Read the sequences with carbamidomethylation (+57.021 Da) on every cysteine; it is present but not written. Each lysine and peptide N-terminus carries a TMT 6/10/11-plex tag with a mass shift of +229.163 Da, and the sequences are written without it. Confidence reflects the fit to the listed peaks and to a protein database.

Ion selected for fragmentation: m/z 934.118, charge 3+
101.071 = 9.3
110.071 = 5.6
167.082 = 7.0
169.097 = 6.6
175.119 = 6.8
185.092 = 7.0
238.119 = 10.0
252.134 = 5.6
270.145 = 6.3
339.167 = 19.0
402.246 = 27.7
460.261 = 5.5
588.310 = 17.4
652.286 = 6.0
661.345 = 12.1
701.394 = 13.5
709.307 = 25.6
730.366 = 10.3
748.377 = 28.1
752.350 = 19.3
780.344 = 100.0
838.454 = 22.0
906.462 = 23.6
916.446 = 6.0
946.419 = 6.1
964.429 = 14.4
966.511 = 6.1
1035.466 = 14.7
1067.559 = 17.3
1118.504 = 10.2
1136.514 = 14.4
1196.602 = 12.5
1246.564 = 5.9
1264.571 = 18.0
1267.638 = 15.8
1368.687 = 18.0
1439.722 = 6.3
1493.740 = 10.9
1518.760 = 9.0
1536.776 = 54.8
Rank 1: MMCGAPSATQPATAETQHIADQVR, 0.99
Modifications: only the fixed ones
Chemical formula: C112[13C]4H191N34[15N]O39S3
Matched intensity: 80%
Taxon: Homo sapiens
Observed mass: 2799.332 Da
Order not fixed by the main ion series: M1-C3, P6-S7, A20-D21, Q22-V23
Identified fragments: b(5) at 780.344, y(14) at 1536.776, y(3) at 402.246, b(4) at 709.307, y(7) at 838.454, a(5) at 752.350, b(10) at 1264.571, y(12) at 1368.687, y(5) at 588.310, y(9) at 1067.559, y(11) at 1267.638, b(8) at 1035.466, b(9) at 1136.514, b(7) at 964.429, y(6) at 701.394, y(10) at 1196.602, b(9)-18 at 1118.504, immonium Q at 101.071, y(14)-18 at 1518.760, internal PS at 185.092, internal PS-18 at 167.082, y(1) at 175.119, internal AP at 169.097, internal PAT at 270.145, y(13) at 1439.722, y(8) at 966.511, b(7)-18 at 946.419, b(3) at 652.286, b(10)-18 at 1246.564, internal PAT-18 at 252.134, immonium H at 110.071

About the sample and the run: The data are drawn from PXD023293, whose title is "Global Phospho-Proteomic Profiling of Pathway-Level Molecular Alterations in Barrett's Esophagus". Organism of origin: Homo sapiens. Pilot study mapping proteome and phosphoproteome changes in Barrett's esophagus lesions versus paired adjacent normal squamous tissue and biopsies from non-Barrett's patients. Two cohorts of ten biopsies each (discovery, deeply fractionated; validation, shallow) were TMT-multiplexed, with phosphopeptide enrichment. Sample details: material: esophageal biopsy; multiplexed: Barrett's esophagus, paired adjacent normal and non-Barrett's control biopsies. Proteins were cut into peptides with trypsin. Source instrument: Q Exactive HF-X. Fragment peaks have been charge-reduced to 1+ wherever their charge could be determined.